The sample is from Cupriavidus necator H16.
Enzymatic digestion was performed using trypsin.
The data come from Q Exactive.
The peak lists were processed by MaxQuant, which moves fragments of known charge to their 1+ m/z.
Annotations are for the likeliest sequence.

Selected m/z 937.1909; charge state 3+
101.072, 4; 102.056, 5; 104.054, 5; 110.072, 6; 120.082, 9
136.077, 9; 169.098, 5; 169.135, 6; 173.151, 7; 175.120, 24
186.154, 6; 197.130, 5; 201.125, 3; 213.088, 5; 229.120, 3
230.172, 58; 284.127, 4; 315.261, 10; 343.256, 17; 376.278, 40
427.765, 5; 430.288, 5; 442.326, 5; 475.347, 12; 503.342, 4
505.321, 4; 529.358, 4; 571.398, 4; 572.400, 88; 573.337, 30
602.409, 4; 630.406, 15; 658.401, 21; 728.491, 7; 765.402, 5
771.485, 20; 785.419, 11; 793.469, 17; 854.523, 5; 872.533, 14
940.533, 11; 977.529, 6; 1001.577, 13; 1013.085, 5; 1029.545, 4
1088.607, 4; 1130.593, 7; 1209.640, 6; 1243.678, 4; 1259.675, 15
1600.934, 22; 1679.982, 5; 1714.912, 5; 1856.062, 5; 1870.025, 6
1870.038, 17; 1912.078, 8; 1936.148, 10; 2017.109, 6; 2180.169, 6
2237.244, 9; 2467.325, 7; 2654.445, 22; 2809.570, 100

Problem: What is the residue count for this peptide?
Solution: 21 amino acid residues.

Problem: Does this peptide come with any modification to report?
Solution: Yes, report a TMT 6/10/11-plex tag on the N-terminus and a TMT 6/10/11-plex tag on K10.

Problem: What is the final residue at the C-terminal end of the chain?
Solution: Arginine, R.

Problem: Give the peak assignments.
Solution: 175.120: y1+ +R, 573.337: y5+, 785.419: y7+ +PD, 1029.545: y9+ +ML, 1130.593: y10+ +T, 1243.678: y11+ +I, 1600.934: y12+ +K[TMT6plex], 1870.025: y15+ +PGD, 2017.109: y16+ +F, 2180.169: y17+ +Y, 2467.325: y20+ +STV, 343.256: b1+ +[TMT6plex]-L, 430.288: b2+ +S, 630.406: b4+ +TV, 793.469: b5+ +Y, 940.533: b6+ +F, 1209.640: b9+ +PGD, 1679.982: b11+ +K[TMT6plex]I, 1912.078: b13+ +TM, 1013.085: b14++ +L, 2237.244: b16+ +PD, 315.261: a1+, 503.342: a3+, 602.409: a4+, 2809.570: precursor+, 284.127: internal-PDA, 572.400: internal-K[TMT6plex]IT, 102.056: immonium E, 104.054: immonium M, 120.082: immonium F, 136.077: immonium Y, 230.172: tag ion

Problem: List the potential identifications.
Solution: {"[TMT6plex]-LSTVYFPGDK[TMT6plex]ITMLPDAVVER": "almost certain"}

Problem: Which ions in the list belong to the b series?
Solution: b1, b2, b4, b5, b6, b9, b11, b13, b14 and b16.